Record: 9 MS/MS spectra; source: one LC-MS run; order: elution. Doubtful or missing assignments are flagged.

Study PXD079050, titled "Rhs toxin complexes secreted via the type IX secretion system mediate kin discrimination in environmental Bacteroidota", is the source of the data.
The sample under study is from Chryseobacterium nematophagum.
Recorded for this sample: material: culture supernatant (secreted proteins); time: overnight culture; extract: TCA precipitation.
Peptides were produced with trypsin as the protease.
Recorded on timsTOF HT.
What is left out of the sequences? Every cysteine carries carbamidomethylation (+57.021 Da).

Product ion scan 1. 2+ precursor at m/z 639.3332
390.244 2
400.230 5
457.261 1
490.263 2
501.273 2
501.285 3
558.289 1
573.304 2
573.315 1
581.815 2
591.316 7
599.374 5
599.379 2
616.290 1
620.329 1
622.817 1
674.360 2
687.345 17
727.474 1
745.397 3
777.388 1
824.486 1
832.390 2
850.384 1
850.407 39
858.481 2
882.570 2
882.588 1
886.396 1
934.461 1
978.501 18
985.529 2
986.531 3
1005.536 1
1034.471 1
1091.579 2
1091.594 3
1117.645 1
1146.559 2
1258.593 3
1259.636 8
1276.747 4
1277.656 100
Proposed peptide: DALKYGETPQR
Posterior probability: 0.99
Other possibilities: none
Mass error: +8.4 ppm; Share of listed intensity explained: 76%; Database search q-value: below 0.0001; Residues whose order the peaks leave open: G6-E7, P9-R11
Marked peaks:
mz,ion
400.230,y3 +PQR
501.273,y4 +T
687.345,y6 +GE
850.407,y7 +Y
978.501,y8 +K
1091.579,y9 +L
581.815,y10++ +A
591.316,b5
777.388,b7 +GE
832.390,y7-H2O
573.304,b5-H2O
1277.656,parent

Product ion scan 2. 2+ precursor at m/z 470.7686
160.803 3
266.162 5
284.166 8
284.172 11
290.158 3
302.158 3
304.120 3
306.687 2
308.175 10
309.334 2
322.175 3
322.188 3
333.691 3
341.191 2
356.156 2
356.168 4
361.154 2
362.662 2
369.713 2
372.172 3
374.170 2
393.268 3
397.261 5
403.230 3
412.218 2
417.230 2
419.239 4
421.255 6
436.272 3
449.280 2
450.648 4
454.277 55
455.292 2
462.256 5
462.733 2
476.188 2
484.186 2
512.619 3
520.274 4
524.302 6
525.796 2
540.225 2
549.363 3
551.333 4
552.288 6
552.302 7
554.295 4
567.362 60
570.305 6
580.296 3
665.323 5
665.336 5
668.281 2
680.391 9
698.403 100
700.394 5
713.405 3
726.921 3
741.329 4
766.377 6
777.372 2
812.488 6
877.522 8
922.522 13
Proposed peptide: EIMIGIHK
Posterior probability: 0.99
Other possibilities: none
Mass error: +1.6 ppm; Share of listed intensity explained: 54%; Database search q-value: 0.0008; Residues whose order the peaks leave open: E1-I2, G5-I6, H7-K8
Marked peaks:
mz,ion
284.172,y2 +HK
454.277,y4 +GI
567.362,y5 +I
698.403,y6 +M
374.170,b3 +EIM
266.162,y2-H2O
341.191,y6-NH3++
356.168,b3-H2O
462.256,parent-NH3++
421.255,internal IGIH

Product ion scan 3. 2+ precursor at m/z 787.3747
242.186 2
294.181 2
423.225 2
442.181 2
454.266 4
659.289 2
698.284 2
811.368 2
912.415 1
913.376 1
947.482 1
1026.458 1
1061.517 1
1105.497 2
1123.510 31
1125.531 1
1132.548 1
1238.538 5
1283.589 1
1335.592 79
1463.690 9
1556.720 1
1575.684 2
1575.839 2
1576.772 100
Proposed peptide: M(ox)FFANGNATTDAIGK
Posterior probability: 0.60
Other possibilities: none
Marked peaks:
mz,ion
947.482,y10
1061.517,y11 +N
1132.548,y12 +A
442.181,b3 +M(ox)FF

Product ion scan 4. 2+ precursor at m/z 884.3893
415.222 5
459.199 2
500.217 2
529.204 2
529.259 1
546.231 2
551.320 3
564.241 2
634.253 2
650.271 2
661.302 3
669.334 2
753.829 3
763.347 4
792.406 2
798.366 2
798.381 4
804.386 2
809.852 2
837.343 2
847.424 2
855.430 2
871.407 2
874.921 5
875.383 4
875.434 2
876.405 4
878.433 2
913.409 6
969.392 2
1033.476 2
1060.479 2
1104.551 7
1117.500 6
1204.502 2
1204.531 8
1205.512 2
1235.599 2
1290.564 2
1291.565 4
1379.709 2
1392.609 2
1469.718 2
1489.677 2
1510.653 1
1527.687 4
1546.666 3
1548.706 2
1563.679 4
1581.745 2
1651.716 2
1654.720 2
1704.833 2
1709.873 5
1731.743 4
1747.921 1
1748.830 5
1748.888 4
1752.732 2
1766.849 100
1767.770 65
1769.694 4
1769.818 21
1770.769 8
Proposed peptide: FGGNTSSGFDCSGFTVK
Posterior probability: 0.99
Other possibilities: none
Mass error: +4.0 ppm; Share of listed intensity explained: 32%; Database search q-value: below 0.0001; Residues whose order the peaks leave open: F1-G2, C11-S12, G13-K17
Marked peaks:
mz,ion
551.320,y5
798.381,y7 +CS
913.409,y8 +D
1060.479,y9 +F
1117.500,y10 +G
1204.531,y11 +S
1291.565,y12 +S
1392.609,y13 +T
753.829,y14++ +N
1563.679,y15 +G
564.241,b6
459.199,b5-H2O
546.231,b6-H2O
634.253,b7-NH3
875.383,parent-H2O++
1767.770,parent

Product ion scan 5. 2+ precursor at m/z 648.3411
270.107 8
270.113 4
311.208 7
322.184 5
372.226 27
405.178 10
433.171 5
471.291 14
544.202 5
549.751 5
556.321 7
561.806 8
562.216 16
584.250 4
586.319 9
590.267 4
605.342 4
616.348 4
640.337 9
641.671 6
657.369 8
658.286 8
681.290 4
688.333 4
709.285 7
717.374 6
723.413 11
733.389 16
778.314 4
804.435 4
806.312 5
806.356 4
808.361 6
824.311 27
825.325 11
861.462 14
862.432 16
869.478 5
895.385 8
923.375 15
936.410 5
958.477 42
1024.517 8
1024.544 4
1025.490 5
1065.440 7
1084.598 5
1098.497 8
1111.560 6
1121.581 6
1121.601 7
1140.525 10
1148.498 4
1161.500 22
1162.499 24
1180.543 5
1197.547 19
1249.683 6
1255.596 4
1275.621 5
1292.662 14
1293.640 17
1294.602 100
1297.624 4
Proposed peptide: ALSYGFTGPNLR
Posterior probability: 0.90
Other possibilities: none
Mass error: +0.5 ppm; Share of listed intensity explained: 9%; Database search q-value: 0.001; Residues whose order the peaks leave open: A1-L2, G8-L11
Marked peaks:
mz,ion
556.321,y5
657.369,y6 +T
804.435,y7 +F
861.462,y8 +G
1024.517,y9 +Y
1111.560,y10 +S
1121.581,b11
640.337,y6-NH3

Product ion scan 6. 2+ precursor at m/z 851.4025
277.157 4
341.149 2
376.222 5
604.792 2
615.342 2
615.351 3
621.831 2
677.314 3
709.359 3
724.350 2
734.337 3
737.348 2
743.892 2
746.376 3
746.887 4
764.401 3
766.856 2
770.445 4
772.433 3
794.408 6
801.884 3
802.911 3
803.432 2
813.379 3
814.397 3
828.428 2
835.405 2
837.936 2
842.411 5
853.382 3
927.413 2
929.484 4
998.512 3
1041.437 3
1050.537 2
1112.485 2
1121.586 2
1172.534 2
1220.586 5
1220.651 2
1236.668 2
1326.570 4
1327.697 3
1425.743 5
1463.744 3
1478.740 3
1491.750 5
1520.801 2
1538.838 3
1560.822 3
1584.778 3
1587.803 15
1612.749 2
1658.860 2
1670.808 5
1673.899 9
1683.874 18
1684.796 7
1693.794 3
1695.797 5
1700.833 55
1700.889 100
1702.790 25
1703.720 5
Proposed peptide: IYVVDAFCGTNADTR
Posterior probability: 0.90
Other possibilities: none
Mass error: +4.5 ppm; Share of listed intensity explained: 6%; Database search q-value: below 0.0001; Residues whose order the peaks leave open: I1-Y2, V4-D5, F7-C8, T10-R15
Marked peaks:
mz,ion
677.314,y6
734.337,y7 +G
1041.437,y9 +FC
1112.485,y10 +A
1326.570,y12 +VD
277.157,b2 +IY
376.222,b3 +V

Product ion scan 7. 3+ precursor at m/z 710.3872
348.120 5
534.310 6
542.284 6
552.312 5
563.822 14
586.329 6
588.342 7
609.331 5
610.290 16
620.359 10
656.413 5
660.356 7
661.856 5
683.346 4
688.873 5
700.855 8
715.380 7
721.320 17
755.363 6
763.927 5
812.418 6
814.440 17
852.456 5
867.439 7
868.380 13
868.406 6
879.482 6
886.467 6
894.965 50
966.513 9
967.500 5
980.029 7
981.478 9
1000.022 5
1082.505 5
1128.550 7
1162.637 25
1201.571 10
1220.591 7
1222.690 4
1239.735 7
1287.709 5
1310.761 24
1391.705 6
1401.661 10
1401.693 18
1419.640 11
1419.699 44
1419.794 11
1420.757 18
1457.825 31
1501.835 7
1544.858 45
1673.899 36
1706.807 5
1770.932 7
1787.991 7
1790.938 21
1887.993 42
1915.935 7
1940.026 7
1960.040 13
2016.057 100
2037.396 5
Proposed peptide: IGAVDESFAIGRVPESLVNR
Posterior probability: 0.99
Other possibilities: none
Mass error: +5.7 ppm; Share of listed intensity explained: 49%; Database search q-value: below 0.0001; Residues whose order the peaks leave open: G11-V13, P14-E15, S16-R20
Marked peaks:
mz,ion
588.342,y5
814.440,y7 +PE
563.822,y10++ +GRV
1239.735,y11 +I
620.359,y11++
1310.761,y12 +A
1457.825,y13 +F
1544.858,y14 +S
1673.899,y15 +E
894.965,y16++ +D
1887.993,y17 +V
980.029,y18++ +A
2016.057,y19 +G
1222.690,y11-NH3
763.927,y14-H2O++
1770.932,y16-H2O
886.467,y16-NH3++
1000.022,y19-NH3++

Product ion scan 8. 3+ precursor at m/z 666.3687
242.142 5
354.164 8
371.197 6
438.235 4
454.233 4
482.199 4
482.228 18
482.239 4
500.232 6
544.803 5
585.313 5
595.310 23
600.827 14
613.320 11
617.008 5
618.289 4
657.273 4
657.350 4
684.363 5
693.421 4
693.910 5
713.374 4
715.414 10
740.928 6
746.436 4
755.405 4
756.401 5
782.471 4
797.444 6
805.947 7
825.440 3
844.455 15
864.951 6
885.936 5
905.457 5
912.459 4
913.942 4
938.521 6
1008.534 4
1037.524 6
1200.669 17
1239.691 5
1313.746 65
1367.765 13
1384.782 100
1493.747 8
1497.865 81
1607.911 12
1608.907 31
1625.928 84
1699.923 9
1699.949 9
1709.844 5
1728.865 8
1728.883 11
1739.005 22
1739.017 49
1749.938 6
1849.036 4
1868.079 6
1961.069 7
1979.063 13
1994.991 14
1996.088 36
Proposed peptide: EEIQLAIDKIENNINKI
Posterior probability: 0.99
Other possibilities: none
Mass error: +0.1 ppm; Share of listed intensity explained: 65%; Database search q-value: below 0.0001; Residues whose order the peaks leave open: K9-I10, N12-I17
Marked peaks:
mz,ion
715.414,y6
844.455,y7 +E
1200.669,y10 +DKI
600.827,y10++
1313.746,y11 +I
1384.782,y12 +A
1497.865,y13 +L
1625.928,y14 +Q
1739.005,y15 +I
1868.079,y16 +E
500.232,b4
613.320,b5 +L
684.363,b6 +A
797.444,b7 +I
912.459,b8 +D
1367.765,y12-NH3
740.928,y13-NH3++
1607.911,y14-H2O
1608.907,y14-NH3
354.164,b3-H2O
482.228,b4-H2O
595.310,b5-H2O
1493.747,b13-NH3

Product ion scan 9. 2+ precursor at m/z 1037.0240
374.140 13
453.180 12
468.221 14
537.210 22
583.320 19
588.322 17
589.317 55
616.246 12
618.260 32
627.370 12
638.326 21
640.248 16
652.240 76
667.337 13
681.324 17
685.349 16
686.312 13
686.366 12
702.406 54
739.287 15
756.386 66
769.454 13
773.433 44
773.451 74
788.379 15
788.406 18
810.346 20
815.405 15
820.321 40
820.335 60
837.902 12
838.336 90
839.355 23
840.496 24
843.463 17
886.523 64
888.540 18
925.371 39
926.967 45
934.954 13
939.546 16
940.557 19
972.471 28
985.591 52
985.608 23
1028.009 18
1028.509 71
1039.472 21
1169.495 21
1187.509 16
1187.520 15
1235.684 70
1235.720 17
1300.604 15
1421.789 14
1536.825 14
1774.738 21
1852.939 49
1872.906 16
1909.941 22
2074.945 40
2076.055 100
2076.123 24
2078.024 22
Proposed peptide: YGGAGMDSVSYVLAIEEIAK
Posterior probability: 0.99
Other possibilities: none
Mass error: +9.6 ppm; Share of listed intensity explained: 49%; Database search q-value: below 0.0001; Residues whose order the peaks leave open: G3-M6, S8-V9, E16-K20
Marked peaks:
mz,ion
589.317,y5
702.406,y6 +I
773.433,y7 +A
886.523,y8 +L
985.591,y9 +V
1235.684,y11 +SY
1421.789,y13 +SV
1536.825,y14 +D
1852.939,y18
926.967,y18++
1909.941,y19 +G
537.210,b6
652.240,b7 +D
838.336,b9 +SV
925.371,b10 +S
1187.509,b12 +YV
1300.604,b13 +L
820.335,b9-H2O
1169.495,b12-H2O
810.346,a9
1028.009,parent-H2O++
1028.509,parent-NH3++